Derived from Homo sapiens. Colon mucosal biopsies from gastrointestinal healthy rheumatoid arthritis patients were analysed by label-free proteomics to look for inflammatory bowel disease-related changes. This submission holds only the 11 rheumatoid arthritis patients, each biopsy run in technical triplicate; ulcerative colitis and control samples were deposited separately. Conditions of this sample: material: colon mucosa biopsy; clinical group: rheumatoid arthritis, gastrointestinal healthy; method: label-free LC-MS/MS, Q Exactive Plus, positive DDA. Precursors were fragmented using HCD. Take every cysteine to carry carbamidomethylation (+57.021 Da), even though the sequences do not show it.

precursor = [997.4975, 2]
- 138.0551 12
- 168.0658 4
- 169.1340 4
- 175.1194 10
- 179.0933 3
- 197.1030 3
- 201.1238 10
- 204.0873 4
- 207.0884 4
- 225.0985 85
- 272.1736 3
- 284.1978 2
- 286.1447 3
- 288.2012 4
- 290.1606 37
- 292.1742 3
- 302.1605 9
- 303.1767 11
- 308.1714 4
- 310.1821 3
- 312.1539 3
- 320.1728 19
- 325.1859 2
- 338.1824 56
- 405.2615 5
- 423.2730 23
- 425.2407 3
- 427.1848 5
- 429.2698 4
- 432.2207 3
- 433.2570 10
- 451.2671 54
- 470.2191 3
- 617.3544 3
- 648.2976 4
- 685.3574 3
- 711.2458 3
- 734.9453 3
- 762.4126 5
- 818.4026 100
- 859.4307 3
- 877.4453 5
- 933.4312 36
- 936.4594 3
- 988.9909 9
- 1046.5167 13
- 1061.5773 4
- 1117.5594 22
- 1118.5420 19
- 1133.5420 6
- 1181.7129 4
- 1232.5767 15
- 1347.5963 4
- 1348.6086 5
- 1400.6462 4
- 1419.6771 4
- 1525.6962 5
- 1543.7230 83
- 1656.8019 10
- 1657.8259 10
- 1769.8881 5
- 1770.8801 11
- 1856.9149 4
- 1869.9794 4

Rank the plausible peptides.
HSLLPVDDAIN(+0.98)GLSEEQR
Conf.: 99%
Lower-ranked matches: n/a

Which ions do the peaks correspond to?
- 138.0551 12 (unknown)
- 168.0658 4 (unknown)
- 169.1340 4 (unknown)
- 175.1194 10 (y_1)
- 179.0933 3 (unknown)
- 197.1030 3 (a_2)
- 201.1238 10 (internal-SL)
- 204.0873 4 (unknown)
- 207.0884 4 (b_2-H2O)
- 225.0985 85 (b_2)
- 272.1736 3 (unknown)
- 284.1978 2 (unknown)
- 286.1447 3 (unknown)
- 288.2012 4 (unknown)
- 290.1606 37 (unknown)
- 292.1742 3 (unknown)
- 302.1605 9 (unknown)
- 303.1767 11 (y_2)
- 308.1714 4 (unknown)
- 310.1821 3 (a_3)
- 312.1539 3 (internal-PVD)
- 320.1728 19 (b_3-H2O)
- 325.1859 2 (unknown)
- 338.1824 56 (b_3)
- 405.2615 5 (unknown)
- 423.2730 23 (a_4)
- 425.2407 3 (internal-LPVD)
- 427.1848 5 (internal-PVDD)
- 429.2698 4 (unknown)
- 432.2207 3 (y_3)
- 433.2570 10 (b_4-H2O)
- 451.2671 54 (b_4)
- 470.2191 3 (unknown)
- 617.3544 3 (unknown)
- 648.2976 4 (y_5)
- 685.3574 3 (unknown)
- 711.2458 3 (unknown)
- 734.9453 3 (unknown)
- 762.4126 5 (b_7)
- 818.4026 100 (y_7)
- 859.4307 3 (b_8-H2O)
- 877.4453 5 (b_8)
- 933.4312 36 (y_8)
- 936.4594 3 (unknown)
- 988.9909 9 (p-NH3++)
- 1046.5167 13 (y_9)
- 1061.5773 4 (b_10)
- 1117.5594 22 (y_10)
- 1118.5420 19 (unknown)
- 1133.5420 6 (unknown)
- 1181.7129 4 (unknown)
- 1232.5767 15 (y_11)
- 1347.5963 4 (y_12)
- 1348.6086 5 (y_12 M+1)
- 1400.6462 4 (unknown)
- 1419.6771 4 (unknown)
- 1525.6962 5 (y_14-H2O)
- 1543.7230 83 (y_14)
- 1656.8019 10 (y_15)
- 1657.8259 10 (unknown)
- 1769.8881 5 (y_16)
- 1770.8801 11 (unknown)
- 1856.9149 4 (y_17)
- 1869.9794 4 (unknown)

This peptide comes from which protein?
Isovaleryl-CoA dehydrogenase, mitochondrial (IVD, P26440), residues 33 to 50.

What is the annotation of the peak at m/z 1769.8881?
m/z 1769.8881 is due to y_16, that is, the last 16 residues (LLPVDDAINGLSEEQR), charge 1+.